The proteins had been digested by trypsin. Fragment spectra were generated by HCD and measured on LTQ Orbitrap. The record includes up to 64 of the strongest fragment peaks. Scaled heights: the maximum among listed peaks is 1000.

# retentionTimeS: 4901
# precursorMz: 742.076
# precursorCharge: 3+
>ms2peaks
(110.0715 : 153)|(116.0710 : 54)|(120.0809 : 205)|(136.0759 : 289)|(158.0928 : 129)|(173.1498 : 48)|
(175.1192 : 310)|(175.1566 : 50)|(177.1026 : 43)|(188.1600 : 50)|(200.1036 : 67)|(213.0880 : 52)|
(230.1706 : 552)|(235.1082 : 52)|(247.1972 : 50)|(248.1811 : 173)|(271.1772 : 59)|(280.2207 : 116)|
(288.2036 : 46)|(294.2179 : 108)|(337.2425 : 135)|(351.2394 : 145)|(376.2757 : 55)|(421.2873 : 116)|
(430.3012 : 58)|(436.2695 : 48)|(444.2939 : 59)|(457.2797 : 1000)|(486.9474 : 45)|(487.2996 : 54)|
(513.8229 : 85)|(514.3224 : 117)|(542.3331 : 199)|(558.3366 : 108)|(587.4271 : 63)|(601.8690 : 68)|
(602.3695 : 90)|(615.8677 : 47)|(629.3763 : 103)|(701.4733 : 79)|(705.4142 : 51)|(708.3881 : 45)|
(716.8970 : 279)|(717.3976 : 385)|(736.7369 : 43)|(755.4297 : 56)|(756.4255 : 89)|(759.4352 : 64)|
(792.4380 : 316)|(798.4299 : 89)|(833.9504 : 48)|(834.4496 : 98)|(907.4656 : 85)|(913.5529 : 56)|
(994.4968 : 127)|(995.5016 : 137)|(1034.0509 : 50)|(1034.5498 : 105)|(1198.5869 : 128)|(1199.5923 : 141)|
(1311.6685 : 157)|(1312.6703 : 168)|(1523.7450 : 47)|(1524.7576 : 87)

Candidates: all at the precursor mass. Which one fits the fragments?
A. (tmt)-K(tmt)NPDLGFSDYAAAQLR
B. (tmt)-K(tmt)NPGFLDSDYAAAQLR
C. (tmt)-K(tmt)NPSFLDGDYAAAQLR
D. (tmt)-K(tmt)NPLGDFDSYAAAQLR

Candidate A: (tmt)-K(tmt)NPDLGFSDYAAAQLR.

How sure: high
Annotation: 175.1192 = y1 +R, 288.2036 = y2 +L, 487.2996 = y4 +AQ, 558.3366 = y5 +A, 629.3763 = y6 +A, 792.4380 = y7 +Y, 907.4656 = y8 +D, 994.4968 = y9 +S, 1198.5869 = y11 +GF, 1311.6685 = y12 +L, 1523.7450 = y14 +PD, 587.4271 = b1 +(tmt)-K(tmt), 294.2179 = b1++, 701.4733 = b2 +N, 351.2394 = b2++, 913.5529 = b4 +PD, 457.2797 = b4++, 513.8229 = b5++ +L, 542.3331 = b6++ +G, 615.8677 = b7++ +F, 716.8970 = b9++ +SD, 798.4299 = b10++ +Y, 833.9504 = b11++ +A, 158.0928 = y1-NH3, 271.1772 = y2-NH3, 708.3881 = b9-NH3++, 200.1036 = int. AQ, 213.0880 = int. PD, 235.1082 = int. FS, 120.0809 = Imm-F, 136.0759 = Imm-Y, 230.1706 = cleaved tag, 717.3976 = b9++ M+1, 995.5016 = y9 M+1, 1199.5923 = y11 M+1, 1312.6703 = y12 M+1, 1524.7576 = y14 M+1